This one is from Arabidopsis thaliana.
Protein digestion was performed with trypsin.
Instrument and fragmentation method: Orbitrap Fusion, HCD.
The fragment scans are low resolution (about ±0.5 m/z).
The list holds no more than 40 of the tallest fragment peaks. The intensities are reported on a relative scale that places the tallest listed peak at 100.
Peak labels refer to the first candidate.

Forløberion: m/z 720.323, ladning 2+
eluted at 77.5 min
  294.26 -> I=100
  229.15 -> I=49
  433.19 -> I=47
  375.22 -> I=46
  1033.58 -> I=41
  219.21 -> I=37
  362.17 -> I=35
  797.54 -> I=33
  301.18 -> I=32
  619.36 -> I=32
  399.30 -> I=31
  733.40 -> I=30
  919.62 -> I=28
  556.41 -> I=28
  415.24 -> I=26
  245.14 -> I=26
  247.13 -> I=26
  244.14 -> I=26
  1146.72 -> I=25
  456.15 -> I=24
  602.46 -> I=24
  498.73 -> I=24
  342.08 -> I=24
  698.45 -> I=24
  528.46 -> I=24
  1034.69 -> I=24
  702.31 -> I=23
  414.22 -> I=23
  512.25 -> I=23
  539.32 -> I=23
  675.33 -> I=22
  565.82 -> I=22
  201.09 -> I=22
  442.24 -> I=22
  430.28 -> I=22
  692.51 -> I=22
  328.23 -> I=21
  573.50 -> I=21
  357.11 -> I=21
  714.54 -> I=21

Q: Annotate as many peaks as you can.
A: 294.26 is y2 +FQ | 247.13 is b2 +M(ox)V | 362.17 is b3 +D | 433.19 is b4 +A | 619.36 is b5 +W | 733.40 is b7 +GG | 919.62 is b8 +W | 1033.58 is b9 +N | 1146.72 is b10 +L | 229.15 is b2-H2O | 415.24 is b4-H2O | 219.21 is a2 | 1034.69 is b9 iso1

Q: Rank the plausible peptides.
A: M(ox)VDAWGGWNLFQ
Probability correct: 99%

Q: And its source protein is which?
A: (thale cress) hypothetical protein (AT9943_LOCUS7852, A0A7G2EEC1), residues 284 to 295; number of other genes with the same peptide: 4.